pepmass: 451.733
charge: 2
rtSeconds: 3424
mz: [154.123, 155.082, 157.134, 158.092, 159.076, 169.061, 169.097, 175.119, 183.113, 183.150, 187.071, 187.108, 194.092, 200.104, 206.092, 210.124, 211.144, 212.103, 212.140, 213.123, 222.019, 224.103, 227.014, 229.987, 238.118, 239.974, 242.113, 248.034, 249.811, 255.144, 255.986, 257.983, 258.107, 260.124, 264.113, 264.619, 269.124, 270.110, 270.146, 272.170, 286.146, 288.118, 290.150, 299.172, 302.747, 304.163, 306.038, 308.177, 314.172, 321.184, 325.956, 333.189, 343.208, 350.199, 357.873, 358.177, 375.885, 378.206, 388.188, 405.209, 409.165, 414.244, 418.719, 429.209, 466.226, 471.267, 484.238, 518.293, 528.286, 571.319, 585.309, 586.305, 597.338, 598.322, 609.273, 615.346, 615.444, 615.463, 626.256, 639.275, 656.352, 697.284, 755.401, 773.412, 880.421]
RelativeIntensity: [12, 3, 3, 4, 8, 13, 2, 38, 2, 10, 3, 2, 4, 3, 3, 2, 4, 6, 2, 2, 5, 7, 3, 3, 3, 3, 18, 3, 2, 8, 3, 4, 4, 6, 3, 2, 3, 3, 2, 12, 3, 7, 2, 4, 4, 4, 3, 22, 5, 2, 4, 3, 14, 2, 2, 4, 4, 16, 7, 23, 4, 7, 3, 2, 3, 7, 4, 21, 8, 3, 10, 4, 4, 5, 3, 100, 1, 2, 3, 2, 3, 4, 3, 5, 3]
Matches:
1) [+42.0106]-SGTPLTER (confidence 0.99)
PTMs: acetylation on the N-terminus
Chemical formula: C37H63N11O15
Calculated mass: 901.4505 Da
Explained intensity: 53%
Cleavages seen: 7 of 7
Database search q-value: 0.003
From protein: Uncharacterized protein (CHLRE_12g558600v5, A0A2K3D5P3)
Position in protein: 2-9
Taxon: Chlamydomonas reinhardtii
Observed mass: 901.451 Da
Fragment ions: 158.092 (y1-NH3) | 159.076 (a2) | 169.061 (b2-H2O) | 175.119 (y1) | 183.150 (PL-CO internal) | 187.071 (b2) | 211.144 (PL internal) | 260.124 (a3) | 270.110 (b3-H2O) | 288.118 (b3) | 299.172 (y5-H2O^2) | 304.163 (y2) | 308.177 (y5^2) | 378.206 (y7-H2O^2) | 405.209 (y3) | 518.293 (y4) | 597.338 (y5-H2O) | 598.322 (y5-NH3) | 615.346 (y5) | 755.401 (y7-H2O) | 773.412 (y7)

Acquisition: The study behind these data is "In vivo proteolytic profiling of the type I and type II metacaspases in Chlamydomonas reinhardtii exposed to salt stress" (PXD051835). The specimen is from Chlamydomonas reinhardtii. Experimental condition: material: cells; extract: N-terminal peptides enriched by strong cation exchange; mix: wild type (light label) and metacaspase mutant (heavy label). Proteins were subjected to digestion with trypsin. The instrument was Q Exactive HF, and the fragmentation method was HCD.